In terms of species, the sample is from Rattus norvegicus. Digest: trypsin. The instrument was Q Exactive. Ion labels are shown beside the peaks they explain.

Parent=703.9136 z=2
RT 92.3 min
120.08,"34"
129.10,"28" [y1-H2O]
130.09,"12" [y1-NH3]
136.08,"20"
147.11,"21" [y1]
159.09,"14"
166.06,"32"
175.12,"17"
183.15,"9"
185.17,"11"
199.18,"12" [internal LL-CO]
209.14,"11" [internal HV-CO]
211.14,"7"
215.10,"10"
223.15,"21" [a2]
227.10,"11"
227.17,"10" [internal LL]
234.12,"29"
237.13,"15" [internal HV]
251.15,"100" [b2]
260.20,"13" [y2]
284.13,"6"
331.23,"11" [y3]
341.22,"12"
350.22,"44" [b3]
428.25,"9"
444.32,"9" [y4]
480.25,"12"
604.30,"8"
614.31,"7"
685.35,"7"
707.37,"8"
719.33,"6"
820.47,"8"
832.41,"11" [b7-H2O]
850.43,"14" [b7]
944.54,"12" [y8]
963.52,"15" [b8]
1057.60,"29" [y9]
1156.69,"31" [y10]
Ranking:
  LHVLEEELLALK (99%)
Mods: none
Precursor mass error: -3.8 ppm
Share of listed intensity explained: 60%
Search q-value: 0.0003
Protein: 3-hydroxyisobutyryl-CoA hydrolase, mitochondrial (Hibch, Q5XIE6)
Species: Rattus norvegicus
Stretches of unproven order: L1-H2